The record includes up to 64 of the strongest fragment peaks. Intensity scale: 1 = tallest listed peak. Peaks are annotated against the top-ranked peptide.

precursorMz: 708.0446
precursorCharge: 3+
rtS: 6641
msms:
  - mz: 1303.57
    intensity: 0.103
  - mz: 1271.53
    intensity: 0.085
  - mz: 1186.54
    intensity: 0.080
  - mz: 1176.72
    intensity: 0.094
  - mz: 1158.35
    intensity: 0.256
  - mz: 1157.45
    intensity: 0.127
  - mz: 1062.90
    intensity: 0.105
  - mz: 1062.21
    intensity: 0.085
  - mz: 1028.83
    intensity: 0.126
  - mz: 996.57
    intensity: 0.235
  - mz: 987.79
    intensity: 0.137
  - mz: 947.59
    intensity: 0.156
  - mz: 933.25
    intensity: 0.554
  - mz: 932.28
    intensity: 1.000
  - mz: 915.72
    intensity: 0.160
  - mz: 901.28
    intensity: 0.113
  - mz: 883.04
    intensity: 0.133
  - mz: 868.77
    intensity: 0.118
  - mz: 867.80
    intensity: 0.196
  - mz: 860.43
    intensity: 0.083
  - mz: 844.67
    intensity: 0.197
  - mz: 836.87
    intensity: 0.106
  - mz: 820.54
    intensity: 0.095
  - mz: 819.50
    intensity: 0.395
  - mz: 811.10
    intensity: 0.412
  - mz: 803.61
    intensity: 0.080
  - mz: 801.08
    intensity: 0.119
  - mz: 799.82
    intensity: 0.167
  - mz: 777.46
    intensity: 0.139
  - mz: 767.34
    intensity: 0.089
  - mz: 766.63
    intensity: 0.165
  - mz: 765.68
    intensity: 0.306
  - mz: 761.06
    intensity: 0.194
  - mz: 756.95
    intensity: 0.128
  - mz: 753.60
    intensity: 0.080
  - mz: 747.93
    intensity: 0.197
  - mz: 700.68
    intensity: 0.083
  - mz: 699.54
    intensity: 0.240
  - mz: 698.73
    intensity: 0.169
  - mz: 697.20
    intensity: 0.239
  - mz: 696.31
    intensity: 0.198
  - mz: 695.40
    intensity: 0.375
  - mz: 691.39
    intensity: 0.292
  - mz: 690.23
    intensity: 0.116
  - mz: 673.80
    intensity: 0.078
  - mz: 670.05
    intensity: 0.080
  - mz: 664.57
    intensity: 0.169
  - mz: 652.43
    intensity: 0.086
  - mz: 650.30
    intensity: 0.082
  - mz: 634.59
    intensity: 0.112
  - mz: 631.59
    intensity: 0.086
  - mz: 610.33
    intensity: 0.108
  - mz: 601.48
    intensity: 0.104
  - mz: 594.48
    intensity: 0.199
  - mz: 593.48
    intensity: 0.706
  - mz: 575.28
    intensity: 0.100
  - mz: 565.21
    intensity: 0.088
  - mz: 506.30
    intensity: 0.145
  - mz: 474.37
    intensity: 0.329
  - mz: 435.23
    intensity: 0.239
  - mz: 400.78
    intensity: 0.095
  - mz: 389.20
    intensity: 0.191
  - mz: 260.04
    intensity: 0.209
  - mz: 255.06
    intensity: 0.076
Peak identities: 255.06 [y2-NH3]; 260.04 [b2]; 389.20 [b3]; 435.23 [y3]; 474.37 [b8^2 or y8^2]; 506.30 [y4]; 575.28 [y5-H2O or a5]; 593.48 [y5]; 594.48 [y5 M+1]; 652.43 [b11^2]; 765.68 [b13^2]; 811.10 [y14^2]; 819.50 [y7]; 820.54 [y7 M+1]; 844.67 [b15^2]; 860.43 [b7]; 867.80 [y15^2]; 932.28 [y16^2]; 947.59 [y8]; 1303.57 [b11]
Match: MQEITKESIDKILSAYPR
Confidence in the match: 99%
Runners-up: -
Precursor error: -1.0 ppm | Share of listed intensity explained: 44% | Protein: NAD(P)H-dependent oxidoreductase subunit E (CPZ25_002040, A0A4P9C647) | Observed mass: 2121.112 Da | Order not fixed by the main ion series: M1-Q2, T5-E7, S8-D10, Y16-R18

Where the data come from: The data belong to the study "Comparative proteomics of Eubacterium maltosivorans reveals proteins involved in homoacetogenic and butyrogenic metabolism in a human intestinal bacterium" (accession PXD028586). This one is from Eubacterium maltosivorans. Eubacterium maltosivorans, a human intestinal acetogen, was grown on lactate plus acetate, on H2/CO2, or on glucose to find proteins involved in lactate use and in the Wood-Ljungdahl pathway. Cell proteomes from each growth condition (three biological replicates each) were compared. Recorded for this sample: material: cells; time: late exponential phase. Digestion was done with trypsin. Instrument: LTQ Orbitrap; fragmentation: CID. MS2 resolution: low (0.5 m/z tolerance).